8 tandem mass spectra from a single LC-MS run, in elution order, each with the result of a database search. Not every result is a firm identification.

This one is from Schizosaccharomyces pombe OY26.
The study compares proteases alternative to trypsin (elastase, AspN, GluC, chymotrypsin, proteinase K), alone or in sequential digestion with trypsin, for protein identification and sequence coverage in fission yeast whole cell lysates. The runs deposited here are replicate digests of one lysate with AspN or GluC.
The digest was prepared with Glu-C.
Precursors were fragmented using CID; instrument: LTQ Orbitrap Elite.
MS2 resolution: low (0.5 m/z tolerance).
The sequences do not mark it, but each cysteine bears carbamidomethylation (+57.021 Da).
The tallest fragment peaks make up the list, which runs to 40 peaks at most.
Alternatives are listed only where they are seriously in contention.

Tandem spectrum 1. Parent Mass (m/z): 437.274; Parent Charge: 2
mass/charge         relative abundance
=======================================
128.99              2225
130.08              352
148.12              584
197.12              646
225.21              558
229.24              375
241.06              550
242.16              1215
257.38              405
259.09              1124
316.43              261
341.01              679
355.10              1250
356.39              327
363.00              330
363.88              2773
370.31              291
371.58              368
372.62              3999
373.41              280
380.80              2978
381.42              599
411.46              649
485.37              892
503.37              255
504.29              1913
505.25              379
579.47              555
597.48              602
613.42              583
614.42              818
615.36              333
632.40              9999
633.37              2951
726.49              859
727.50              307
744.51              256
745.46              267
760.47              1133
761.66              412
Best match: LKKKVEE (85%)
Mods: none | Intensity explained: 65% | Cleavages seen: 5 of 6
Explained peaks: y1 (148.12) | b2-NH3 (225.21) | b2 (242.16) | y2-H2O (259.09) | b6++ (363.88) | b3 (370.31) | y6++ (380.80) | y4 (504.29) | y4 isotope (505.25) | b5-H2O (579.47) | b5 (597.48) | y5-H2O (614.42) | y5 (632.40) | y5 isotope (633.37) | b6 (726.49) | b6 isotope (727.50) | y6 (760.47) | y6 isotope (761.66)

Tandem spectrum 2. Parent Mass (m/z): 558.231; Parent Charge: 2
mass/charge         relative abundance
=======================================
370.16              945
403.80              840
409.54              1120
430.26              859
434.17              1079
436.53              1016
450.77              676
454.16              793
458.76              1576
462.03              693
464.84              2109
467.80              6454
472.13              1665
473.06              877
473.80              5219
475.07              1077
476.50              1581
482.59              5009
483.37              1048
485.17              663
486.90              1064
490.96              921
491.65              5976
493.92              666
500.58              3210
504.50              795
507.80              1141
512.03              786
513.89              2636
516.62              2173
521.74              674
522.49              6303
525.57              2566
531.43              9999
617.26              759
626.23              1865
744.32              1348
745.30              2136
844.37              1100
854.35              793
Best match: no confident match

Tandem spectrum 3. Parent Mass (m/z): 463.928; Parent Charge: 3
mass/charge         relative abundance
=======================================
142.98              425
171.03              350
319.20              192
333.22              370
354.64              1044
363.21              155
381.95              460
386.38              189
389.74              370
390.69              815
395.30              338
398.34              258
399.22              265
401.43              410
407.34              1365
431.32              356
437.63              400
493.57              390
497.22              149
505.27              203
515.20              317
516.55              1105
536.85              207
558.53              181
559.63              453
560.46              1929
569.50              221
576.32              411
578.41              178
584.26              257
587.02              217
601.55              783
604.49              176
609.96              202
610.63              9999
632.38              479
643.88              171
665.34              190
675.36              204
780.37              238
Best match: GITSGLRKVDKSE (98%)
Mods: none | Intensity explained: 50% | Cleavages seen: 3 of 12
Explained peaks: b2 (171.03) | b8++ or y11+++ (407.34) | y7++ (431.32) | y9++ (516.55) | y11++ (610.63)

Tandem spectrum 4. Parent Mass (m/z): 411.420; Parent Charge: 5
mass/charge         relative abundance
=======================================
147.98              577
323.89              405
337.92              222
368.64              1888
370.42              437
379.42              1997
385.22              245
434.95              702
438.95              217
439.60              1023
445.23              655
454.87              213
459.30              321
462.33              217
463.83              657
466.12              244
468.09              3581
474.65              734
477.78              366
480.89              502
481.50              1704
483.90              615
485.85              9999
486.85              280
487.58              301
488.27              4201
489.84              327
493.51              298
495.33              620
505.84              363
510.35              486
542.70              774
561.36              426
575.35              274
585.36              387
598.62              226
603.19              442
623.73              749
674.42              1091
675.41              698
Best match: unassigned

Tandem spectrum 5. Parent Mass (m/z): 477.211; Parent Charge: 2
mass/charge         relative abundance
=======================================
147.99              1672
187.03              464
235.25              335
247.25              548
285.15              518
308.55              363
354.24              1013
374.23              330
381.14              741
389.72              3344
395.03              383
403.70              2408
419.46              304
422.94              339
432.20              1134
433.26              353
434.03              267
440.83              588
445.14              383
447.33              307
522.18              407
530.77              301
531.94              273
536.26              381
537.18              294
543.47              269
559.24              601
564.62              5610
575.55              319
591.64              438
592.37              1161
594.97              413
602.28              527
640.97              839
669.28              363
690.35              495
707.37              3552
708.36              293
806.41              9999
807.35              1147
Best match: RQFCDVE (85%)
Mods: only the fixed ones | Intensity explained: 58% | Cleavages seen: 5 of 6
Explained peaks: y1 (147.99) | y2 (247.25) | b2 (285.15) | b5++ (354.24) | b6++ (403.70) | b3 (432.20) | b3 isotope (433.26) | y4 (522.18) | b4 (592.37) | y5 (669.28) | b5-NH3 (690.35) | b5 (707.37) | b5 isotope (708.36) | b6 (806.41) | b6 isotope (807.35)

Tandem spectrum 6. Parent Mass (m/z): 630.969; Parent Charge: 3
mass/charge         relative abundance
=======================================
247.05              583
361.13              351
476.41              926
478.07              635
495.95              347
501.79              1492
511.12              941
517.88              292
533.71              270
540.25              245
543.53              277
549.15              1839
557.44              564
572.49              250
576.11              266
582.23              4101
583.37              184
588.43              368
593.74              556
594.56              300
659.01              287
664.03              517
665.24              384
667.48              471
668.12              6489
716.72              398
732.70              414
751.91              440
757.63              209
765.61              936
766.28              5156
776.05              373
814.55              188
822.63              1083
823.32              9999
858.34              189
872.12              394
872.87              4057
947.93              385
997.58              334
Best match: none found

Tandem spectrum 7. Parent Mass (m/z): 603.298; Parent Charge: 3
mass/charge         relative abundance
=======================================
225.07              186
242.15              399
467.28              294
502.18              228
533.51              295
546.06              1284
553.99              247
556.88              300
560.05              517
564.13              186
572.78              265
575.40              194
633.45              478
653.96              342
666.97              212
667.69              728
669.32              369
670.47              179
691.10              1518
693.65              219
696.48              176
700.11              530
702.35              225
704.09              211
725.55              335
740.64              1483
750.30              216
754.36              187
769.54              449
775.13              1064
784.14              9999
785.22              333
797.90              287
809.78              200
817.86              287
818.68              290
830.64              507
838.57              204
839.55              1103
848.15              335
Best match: LQSVDAERLAEEYRE (98%)
Mods: none | Intensity explained: 58% | Cleavages seen: 6 of 14
Explained peaks: b2 (242.15) | y3 (467.28) | y10++ (633.45) | y11++ (691.10) | y12++ (740.64) | y13-H2O++ (775.13) | y13++ (784.14) | y14++ (848.15)

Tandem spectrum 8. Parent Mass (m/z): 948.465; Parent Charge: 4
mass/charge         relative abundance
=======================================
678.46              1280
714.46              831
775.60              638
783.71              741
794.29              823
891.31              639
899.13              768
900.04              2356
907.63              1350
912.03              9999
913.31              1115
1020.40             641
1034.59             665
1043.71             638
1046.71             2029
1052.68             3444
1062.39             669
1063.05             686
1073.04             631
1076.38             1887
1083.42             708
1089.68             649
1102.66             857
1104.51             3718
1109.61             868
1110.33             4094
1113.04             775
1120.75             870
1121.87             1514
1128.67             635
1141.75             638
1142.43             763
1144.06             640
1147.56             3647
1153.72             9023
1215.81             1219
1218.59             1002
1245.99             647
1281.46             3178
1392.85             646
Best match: DKVSTSNDHSKNNLPSDSSSTSLGKVKLELCNSLE (60%)
Explained peaks: b13++ or b7-H2O (714.46) | y25+++ (907.63)